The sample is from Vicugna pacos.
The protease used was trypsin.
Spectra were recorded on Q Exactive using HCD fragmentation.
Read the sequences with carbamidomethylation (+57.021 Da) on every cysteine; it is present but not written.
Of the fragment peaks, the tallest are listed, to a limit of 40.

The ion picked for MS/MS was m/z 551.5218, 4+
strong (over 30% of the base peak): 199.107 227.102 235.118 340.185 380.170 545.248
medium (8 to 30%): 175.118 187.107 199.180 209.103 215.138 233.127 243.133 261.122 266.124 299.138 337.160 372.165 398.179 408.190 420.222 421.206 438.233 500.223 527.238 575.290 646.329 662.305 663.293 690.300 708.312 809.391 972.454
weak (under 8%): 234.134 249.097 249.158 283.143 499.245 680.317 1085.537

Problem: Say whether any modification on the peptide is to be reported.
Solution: No reportable modification.

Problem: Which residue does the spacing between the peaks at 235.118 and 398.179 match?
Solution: The two peaks differ by 163.061; this matches tyrosine (Y), residue mass 163.063.

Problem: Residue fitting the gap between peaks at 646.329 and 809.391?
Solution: That is a gap of 163.062, so it matches tyrosine (Y) (residue mass 163.063).

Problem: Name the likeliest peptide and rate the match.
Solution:
#1 HPYFYAPELLYYAHQYK, very strong

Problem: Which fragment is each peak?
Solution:
y_3	438.233
y_4	575.290
y_5	646.329
y_6	809.391
y_7	972.454
y_8	1085.537
b_2	235.118
b_3	398.179
b_4	545.248
b_5	708.312
y_3-H2O	420.222
y_3-NH3	421.206
b_3-H2O	380.170
b_4-H2O	527.238
b_5-H2O	690.300
a_5	680.317
int PE-CO	199.107
int AH	209.103
int EL-CO	215.138
int PE	227.102
int PY-CO	233.127
int EL	243.133
int PY	261.122
int HQ	266.124
int AHQ	337.160
int PEL	340.185
int YAH	372.165
int PYF	408.190
int YAHQ	500.223

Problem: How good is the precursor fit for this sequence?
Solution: Calc. m/z 551.5216, error +0.3 ppm.

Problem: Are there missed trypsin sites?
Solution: There are none.

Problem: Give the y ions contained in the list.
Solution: y3, y4, y5, y6, y7 and y8.